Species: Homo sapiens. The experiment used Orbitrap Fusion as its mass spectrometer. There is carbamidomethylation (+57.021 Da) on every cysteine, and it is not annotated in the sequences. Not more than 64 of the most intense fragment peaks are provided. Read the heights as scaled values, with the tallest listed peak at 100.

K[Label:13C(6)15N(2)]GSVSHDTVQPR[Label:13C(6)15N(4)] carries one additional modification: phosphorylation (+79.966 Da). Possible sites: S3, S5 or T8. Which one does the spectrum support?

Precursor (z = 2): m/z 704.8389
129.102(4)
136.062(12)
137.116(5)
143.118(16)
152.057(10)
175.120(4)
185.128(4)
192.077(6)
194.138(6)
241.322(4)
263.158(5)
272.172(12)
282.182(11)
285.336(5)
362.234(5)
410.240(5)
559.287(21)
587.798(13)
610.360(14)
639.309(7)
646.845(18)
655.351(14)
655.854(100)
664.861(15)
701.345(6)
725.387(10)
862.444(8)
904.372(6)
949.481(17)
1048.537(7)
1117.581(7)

The site that agrees with y8 at 949.481 and y9 at 1048.537 is S3 and not S5. The signal assigned to y5 at 610.360, y6 at 725.387 and y8 at 949.481 is compatible with S3 and not with T8. So it is S3: K[Label:13C(6)15N(2)]GS[Phospho]VSHDTVQPR[Label:13C(6)15N(4)].

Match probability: 99%
Marked peaks: 655.854: prec-H3PO4²⁺, 559.287: y10-H3PO4²⁺, 949.481: y8, 610.360: y5, 587.798: y11-H3PO4²⁺, 282.182: y2, 725.387: y6, 862.444: y7, 1117.581: y10-H3PO4, 1048.537: y9, 194.138: b2, 701.345: b7-H3PO4, 263.158: b3-H3PO4, 410.240: y3, 362.234: b4-H3PO4, 185.128: y1